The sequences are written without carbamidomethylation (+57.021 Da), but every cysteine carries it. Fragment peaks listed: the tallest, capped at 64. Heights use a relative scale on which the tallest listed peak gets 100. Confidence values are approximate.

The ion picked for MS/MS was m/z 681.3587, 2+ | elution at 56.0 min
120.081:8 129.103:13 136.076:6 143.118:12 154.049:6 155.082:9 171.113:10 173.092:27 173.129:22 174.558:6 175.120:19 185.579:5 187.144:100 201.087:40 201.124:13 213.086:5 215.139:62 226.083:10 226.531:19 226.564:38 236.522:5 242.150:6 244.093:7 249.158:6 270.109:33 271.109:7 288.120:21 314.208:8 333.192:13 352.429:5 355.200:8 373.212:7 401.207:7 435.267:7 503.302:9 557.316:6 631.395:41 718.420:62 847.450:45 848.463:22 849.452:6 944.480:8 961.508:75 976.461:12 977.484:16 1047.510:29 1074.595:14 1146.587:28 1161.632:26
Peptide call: AESLNESPVFIR
Chance of being right: 0.99
Runners-up: -
Mods: none | Calculated mass: 1360.6987 Da | Mass error: +3.1 ppm | Bonds covered: 7 of 11 | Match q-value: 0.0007 | Measured neutral mass: 1360.703 Da | Order not shown by the fragments: A1-E2, N5-E6, P8-V9, F10-I11
Assigned peaks:
120.08	F immonium
173.09	a2
173.13	int SL-CO
175.12	y1
201.09	b2
201.12	int SL
226.08	int NE-H2O
244.09	int NE
270.11	b3-H2O
288.12	b3
373.21	a4
401.21	b4
435.27	y3
631.40	y5
718.42	y6
944.48	y8-NH3
961.51	y8
1074.60	y9
1161.63	y10

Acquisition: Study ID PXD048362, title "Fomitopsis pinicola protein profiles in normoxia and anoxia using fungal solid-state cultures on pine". Taxon: Fomitopsis pinicola. Protein digestion was performed with trypsin. Data were collected on Orbitrap Exploris 480.